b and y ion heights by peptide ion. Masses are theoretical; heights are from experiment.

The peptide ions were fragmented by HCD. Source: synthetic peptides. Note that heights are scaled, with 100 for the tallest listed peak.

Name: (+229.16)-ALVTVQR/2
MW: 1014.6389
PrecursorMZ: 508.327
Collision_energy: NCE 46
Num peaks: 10
175.119 100 y1
301.207 40 b1
303.178 7 y2
402.246 6 y3
414.291 57 b2
503.294 7 y4
513.360 55 b3
602.362 6 y5
614.407 37 b4
715.446 7 y6

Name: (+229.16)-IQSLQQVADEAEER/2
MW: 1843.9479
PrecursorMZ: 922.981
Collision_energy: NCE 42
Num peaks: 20
175.119 100 y1
304.162 88 y2
343.254 84 b1
433.204 8 y3
471.313 72 b2
504.241 47 y4
558.345 71 b3
633.284 95 y5
671.429 40 b4
748.311 8 y6
799.488 39 b5
819.348 10 y7
918.416 7 y8
927.546 24 b6
1026.615 4 b7
1046.475 5 y9
1174.533 4 y10
1212.679 3 b9
1287.618 3 y11
1374.650 5 y12

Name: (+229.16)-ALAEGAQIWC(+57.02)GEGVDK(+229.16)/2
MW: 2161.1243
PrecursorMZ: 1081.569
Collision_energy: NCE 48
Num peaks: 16
301.207 100 b1
376.276 36 y1
414.291 63 b2
485.328 35 b3
491.303 8 y2
590.371 2 y3
614.371 27 b4
647.393 6 y4
671.393 35 b5
742.430 19 b6
776.435 1 y5
833.457 2 y6
870.488 15 b7
983.572 1 b8
993.487 2 y7
1179.567 1 y8

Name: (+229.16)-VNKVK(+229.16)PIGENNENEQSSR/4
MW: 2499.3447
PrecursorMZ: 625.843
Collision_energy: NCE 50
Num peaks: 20
175.119 86 y1
262.151 36 y2
286.192 13 b3^2
349.183 63 y3
425.188 3 y7^2
477.242 64 y4
514.355 100 b5^2
562.881 8 b6^2
571.377 87 b3
606.284 40 y5
619.423 9 b7^2
647.934 6 b8^2
670.445 44 b4
712.456 7 b9^2
720.327 65 y6
769.477 7 b10^2
849.370 14 y7
963.413 6 y8
1027.703 2 b5
1077.456 3 y9

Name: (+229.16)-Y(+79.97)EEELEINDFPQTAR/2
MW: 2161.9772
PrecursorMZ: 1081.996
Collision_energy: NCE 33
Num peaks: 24
175.119 23 y1
246.156 5 y2
347.204 7 y3
473.200 10 b1
572.315 32 y5
602.242 12 b2
719.383 100 y6
731.285 14 b3
834.410 4 y7
860.328 22 b4
948.453 16 y8
973.412 19 b5
1061.537 15 y9
1102.454 31 b6
1190.580 7 y10
1215.538 9 b7
1303.664 10 y11
1329.581 10 b8
1432.707 5 y12
1444.608 39 b9
1561.749 5 y13
1591.677 9 b10
1690.792 6 y14
1988.873 4 b14

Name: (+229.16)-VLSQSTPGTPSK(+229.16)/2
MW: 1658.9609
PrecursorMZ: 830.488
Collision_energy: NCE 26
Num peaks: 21
329.239 51 b1
376.276 20 y1
408.245 1 y6^2
442.323 42 b2
463.308 2 y2
529.355 21 b3
560.361 77 y3
657.413 26 b4
661.408 7 y4
666.372 2 y11^2
718.430 6 y5
744.445 24 b5
815.482 100 y6
845.493 58 b6
916.530 14 y7
999.567 3 b8
1003.562 16 y8
1100.615 20 b9
1218.653 14 y10
1284.700 4 b11
1331.737 14 y11

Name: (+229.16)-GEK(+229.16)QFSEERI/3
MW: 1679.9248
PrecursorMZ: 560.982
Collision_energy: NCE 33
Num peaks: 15
132.102 4 y1
287.192 2 b1
288.203 19 y2
387.250 8 b3^2
416.234 6 b2
417.246 48 y3
451.279 15 b4^2
524.813 23 b5^2
568.329 19 b6^2
632.851 100 b7^2
633.356 74 y8^2
697.372 33 b8^2
697.878 23 y9^2
780.389 3 y6
908.447 1 y7

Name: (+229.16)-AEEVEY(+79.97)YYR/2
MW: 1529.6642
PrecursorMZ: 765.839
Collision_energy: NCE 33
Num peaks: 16
175.119 100 y1
301.207 48 b1
338.182 17 y2
430.250 47 b2
501.246 11 y3
559.292 58 b3
658.361 46 b4
744.275 39 y4
787.404 85 b5
873.318 13 y5
972.386 24 y6
1030.433 50 b6
1101.429 8 y7
1193.496 33 b7
1230.471 14 y8
1356.560 21 b8